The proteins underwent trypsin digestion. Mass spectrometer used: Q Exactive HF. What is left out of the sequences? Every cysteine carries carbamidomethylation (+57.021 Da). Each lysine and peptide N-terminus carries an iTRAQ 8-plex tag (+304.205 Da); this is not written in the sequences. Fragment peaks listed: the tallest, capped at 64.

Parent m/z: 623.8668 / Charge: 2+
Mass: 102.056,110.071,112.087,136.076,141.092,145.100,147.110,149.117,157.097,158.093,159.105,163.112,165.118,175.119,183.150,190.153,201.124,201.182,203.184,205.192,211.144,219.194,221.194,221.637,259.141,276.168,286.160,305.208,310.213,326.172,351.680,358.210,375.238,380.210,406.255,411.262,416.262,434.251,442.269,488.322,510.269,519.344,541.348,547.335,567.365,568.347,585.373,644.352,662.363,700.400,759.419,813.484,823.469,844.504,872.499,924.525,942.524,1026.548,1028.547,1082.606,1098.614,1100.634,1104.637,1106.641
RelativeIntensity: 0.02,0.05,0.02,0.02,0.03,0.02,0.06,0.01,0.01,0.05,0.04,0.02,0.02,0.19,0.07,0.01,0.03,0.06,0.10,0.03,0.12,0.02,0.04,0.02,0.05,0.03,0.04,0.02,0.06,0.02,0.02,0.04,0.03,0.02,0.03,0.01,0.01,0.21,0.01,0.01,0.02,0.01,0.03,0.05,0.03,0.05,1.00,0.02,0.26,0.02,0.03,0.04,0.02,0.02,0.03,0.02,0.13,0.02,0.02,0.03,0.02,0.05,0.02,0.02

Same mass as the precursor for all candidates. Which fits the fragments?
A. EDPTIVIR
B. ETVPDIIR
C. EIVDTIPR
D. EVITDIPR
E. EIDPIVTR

EIDPIVTR, labeled E. How many b and y ions match? 3 for A, 3 for B, 5 for C, 3 for D and 12 for E.

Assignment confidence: confident, 99%
Fragment annotation: 102.056 imm(E), 112.087 imm(R-NH3), 158.093 y1-NH3, 175.119 y1, 183.150 internal PI-CO, 201.124 internal VT, 211.144 internal PI, 259.141 y2-NH3, 276.168 y2, 310.213 internal PIV, 326.172 internal IDP, 358.210 y3-NH3, 375.238 y3, 406.255 a1, 411.262 internal PIVT, 434.251 b1, 488.322 y4, 519.344 a2, 547.335 b2, 567.365 y5-H2O, 568.347 y5-NH3, 585.373 y5, 644.352 b3-H2O, 662.363 b3, 700.400 y6, 759.419 b4, 813.484 y7, 844.504 a5, 872.499 b5